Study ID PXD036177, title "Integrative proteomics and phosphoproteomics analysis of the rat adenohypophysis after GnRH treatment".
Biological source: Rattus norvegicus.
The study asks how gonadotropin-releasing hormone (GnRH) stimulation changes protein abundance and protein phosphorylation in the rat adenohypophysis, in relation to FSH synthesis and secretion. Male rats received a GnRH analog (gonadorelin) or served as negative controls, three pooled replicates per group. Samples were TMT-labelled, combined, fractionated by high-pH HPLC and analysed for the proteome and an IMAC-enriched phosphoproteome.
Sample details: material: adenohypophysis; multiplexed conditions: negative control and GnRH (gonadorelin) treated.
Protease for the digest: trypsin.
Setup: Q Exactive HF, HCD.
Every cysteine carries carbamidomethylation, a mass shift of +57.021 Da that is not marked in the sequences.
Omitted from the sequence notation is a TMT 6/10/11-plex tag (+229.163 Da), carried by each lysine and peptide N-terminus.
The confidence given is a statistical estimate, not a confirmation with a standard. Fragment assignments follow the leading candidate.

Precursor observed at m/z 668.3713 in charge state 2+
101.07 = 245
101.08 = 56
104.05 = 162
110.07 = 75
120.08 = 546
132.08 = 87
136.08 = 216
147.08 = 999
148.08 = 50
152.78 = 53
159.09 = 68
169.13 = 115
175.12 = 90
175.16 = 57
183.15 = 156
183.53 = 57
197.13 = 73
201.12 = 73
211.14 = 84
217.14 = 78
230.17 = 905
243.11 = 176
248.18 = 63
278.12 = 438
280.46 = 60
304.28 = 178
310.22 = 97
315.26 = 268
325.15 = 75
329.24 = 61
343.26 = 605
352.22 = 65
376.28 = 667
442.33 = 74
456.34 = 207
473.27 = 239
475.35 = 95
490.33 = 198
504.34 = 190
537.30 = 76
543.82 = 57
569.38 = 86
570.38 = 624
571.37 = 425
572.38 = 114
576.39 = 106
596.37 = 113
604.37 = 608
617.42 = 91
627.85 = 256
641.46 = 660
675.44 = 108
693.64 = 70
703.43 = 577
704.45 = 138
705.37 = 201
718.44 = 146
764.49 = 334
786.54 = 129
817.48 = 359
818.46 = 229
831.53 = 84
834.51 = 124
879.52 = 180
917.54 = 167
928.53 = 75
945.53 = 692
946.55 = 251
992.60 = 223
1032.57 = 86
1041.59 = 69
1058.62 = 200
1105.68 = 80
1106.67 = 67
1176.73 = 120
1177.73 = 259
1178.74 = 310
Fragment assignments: {"147.08": "y1 +Q", "278.12": "y2 +M", "343.26": "b1 +I", "490.33": "b2 +F", "604.37": "b3 +N", "703.43": "b4 +V", "817.48": "b5 +N", "945.53": "b6 +Q", "1058.62": "b7 +L", "1041.59": "b7-NH3", "315.26": "a1", "675.44": "a4", "917.54": "a6", "101.07": "Q immonium", "104.05": "M immonium", "120.08": "F immonium", "230.17": "whole tag", "148.08": "y1+i"}
Top hit: IFNVNQLMQ (very high)
Formula: C57[13C]4H99N14[15N]O16S | Theoretical neutral mass: 1334.7219 Da | Explained intensity: 44% | Cleavages seen: 8 of 8 | Source protein: Laminin subunit alpha 3 (Lama3, A0A1B0GWM3) | Position in protein: 2948-2956 | Protein's organism: Rattus norvegicus | Cleavage: one end was not made by the enzyme | Residues whose order the peaks leave open: none